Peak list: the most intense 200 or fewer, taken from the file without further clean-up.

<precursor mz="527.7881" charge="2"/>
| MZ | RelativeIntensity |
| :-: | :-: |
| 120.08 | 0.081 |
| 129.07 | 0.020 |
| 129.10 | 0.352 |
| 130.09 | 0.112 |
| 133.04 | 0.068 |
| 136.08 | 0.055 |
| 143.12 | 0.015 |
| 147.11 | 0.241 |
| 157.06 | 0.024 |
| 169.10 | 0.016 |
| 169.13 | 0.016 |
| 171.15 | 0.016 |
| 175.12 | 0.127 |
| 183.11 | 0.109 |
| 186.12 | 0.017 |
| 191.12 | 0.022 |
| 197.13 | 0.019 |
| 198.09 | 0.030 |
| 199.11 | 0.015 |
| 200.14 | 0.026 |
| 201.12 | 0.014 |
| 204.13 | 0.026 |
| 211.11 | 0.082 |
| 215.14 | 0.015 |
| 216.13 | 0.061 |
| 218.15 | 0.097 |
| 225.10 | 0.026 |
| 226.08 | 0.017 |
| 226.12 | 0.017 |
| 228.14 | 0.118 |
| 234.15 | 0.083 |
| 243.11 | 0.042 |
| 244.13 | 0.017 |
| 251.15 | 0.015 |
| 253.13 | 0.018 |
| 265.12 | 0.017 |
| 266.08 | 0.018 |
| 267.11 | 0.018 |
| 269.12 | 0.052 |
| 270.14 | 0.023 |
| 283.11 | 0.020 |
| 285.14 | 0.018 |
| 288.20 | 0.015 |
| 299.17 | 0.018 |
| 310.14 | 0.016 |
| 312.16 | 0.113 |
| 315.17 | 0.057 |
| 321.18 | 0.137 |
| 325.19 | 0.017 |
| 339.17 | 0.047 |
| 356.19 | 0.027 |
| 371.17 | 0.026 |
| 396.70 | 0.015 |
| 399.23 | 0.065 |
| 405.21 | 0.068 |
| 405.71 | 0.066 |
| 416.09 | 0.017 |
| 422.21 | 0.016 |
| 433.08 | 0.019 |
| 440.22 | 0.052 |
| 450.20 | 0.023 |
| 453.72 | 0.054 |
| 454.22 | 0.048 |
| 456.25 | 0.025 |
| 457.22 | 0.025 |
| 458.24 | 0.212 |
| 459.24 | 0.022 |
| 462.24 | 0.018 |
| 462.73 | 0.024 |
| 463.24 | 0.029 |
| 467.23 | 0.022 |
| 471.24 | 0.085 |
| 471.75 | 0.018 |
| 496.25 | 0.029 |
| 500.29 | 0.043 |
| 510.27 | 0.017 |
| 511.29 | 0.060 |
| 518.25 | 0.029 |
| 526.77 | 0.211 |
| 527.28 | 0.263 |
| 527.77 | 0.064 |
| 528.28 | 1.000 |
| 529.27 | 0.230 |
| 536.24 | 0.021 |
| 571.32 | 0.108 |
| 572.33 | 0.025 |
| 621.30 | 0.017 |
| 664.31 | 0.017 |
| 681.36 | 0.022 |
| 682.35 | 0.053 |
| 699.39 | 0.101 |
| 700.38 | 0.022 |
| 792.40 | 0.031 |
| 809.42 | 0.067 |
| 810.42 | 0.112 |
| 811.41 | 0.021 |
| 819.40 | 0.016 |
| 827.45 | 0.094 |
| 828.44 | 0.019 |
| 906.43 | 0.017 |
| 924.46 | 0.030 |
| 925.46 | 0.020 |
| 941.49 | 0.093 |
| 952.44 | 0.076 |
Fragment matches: 147.11 (y1) | 234.15 (y2) | 321.18 (y3) | 458.24 (y4) | 571.32 (y5) | 699.39 (y6) | 827.45 (y7) | 941.49 (y8) | 471.24 (y8^2) | 228.14 (b2) | 356.19 (b3) | 129.10 (y1-18) | 130.09 (y1-17) | 216.13 (y2-18) | 440.22 (y4-18) | 682.35 (y6-17) | 810.42 (y7-17) | 924.46 (y8-17) | 462.24 (y8-18^2) | 462.73 (y8-17^2) | 211.11 (b2-17) | 339.17 (b3-17) | 467.23 (b4-17) | 200.14 (a2) | 225.10 (int. HS) | 243.11 (int. NQ) | 251.15 (int. IH) | 371.17 (int. NQQ) | 459.24 (y4 M+1) | 471.75 (y8^2 M+1) | 572.33 (y5 M+1) | 925.46 (y8-17 M+1)
Interpretation: LNQQIHSSK [almost certain]
Modified residues: none
Precursor mass error: +4.7 ppm
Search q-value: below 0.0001
Measured neutral mass: 1053.562 Da

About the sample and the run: This one is from Arabidopsis thaliana. Soluble proteins from ground 6 DAS seedlings in HEPES buffer, short SDS-PAGE, in-gel trypsin digestion; nanoLC on a 40 cm C18 column, 60 min gradient, Q Exactive HF DDA (top 30). Experimental condition: strain: Col-0; genotype: wild type; material: seedlings (cotyledons); treatment: lincomycin; time: 6 days after sowing; extract: soluble protein fraction. Digestion protease: trypsin.